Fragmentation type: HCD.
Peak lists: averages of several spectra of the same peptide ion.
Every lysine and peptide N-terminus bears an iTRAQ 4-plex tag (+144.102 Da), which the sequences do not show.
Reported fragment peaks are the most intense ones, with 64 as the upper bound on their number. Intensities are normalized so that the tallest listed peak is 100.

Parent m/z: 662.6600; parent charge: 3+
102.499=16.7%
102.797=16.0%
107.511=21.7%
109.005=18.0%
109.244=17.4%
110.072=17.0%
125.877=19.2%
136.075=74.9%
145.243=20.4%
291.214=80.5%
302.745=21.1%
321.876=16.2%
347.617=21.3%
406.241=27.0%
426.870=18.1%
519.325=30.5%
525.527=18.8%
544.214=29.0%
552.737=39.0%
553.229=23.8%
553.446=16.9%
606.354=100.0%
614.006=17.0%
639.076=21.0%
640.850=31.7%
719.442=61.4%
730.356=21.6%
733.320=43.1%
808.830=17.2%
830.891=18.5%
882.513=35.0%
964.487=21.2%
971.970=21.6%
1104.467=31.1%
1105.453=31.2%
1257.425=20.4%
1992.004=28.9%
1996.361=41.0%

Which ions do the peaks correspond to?
136.075 Imm-Y | 291.214 y1 | 406.241 y2 | 519.325 y3 | 606.354 y4 | 719.442 y5 | 733.320 b6 | 882.513 y6 | 1104.467 b9 | 1105.453 b9 isotope

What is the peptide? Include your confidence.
{"TNNSGDQNEYISLDK": "99%"}

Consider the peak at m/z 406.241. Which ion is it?
The peak at m/z 406.241 is y2: the last 2 residues (DK), charge 1+.

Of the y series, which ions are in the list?
y1, y2, y3, y4, y5 and y6.

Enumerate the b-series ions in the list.
b6 and b9.